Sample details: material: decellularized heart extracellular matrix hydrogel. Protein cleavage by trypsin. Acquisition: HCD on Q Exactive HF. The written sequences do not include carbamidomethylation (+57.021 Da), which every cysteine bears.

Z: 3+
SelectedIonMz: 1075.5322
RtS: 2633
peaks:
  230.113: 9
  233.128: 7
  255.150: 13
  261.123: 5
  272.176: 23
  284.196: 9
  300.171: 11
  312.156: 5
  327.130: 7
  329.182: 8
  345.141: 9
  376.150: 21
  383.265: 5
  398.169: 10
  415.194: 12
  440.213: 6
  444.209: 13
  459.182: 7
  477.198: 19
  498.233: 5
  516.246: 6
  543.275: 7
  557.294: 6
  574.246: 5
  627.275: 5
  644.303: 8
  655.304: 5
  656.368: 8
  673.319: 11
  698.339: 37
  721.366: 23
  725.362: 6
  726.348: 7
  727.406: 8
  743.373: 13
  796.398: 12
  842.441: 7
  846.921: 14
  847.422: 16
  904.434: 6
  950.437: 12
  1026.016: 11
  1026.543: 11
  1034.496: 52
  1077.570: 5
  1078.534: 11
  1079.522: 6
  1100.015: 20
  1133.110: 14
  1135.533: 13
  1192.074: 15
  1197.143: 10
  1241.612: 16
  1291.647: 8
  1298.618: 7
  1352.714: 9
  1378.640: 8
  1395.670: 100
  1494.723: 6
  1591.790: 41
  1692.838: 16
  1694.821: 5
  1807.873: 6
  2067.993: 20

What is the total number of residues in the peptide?
28 residues in total.

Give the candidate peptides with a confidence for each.
WLDTQVVLAMPYDTPVPGYKNDTVNTMR
Probability correct: 0.99
Alternatives: none in contention

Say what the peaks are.
721.37 y6
950.44 y8
1078.53 y9
1298.62 y11
1395.67 y12
698.34 y12^2
1591.79 y14
796.40 y14^2
1692.84 y15
846.92 y15^2
1807.87 y16
904.43 y16^2
2067.99 y18
1034.50 y18^2
1100.02 y19^2
1135.53 y20^2
1192.07 y21^2
300.17 b2
415.19 b3
516.25 b4
644.30 b5
743.37 b6
842.44 b7
1378.64 y12-17
498.23 b4-18
627.28 b5-17
725.36 b6-18
726.35 b6-17
272.18 a2
230.11 TQ internal
233.13 PY-28 internal
261.12 PY internal
284.20 VLA internal
327.13 DTQ-18 internal
329.18 TQV internal
345.14 DTQ internal
376.15 PYD internal
383.27 VVLA internal
444.21 DTQV internal
477.20 PYDT internal
673.32 PYDTPV internal
847.42 y15^2 iso1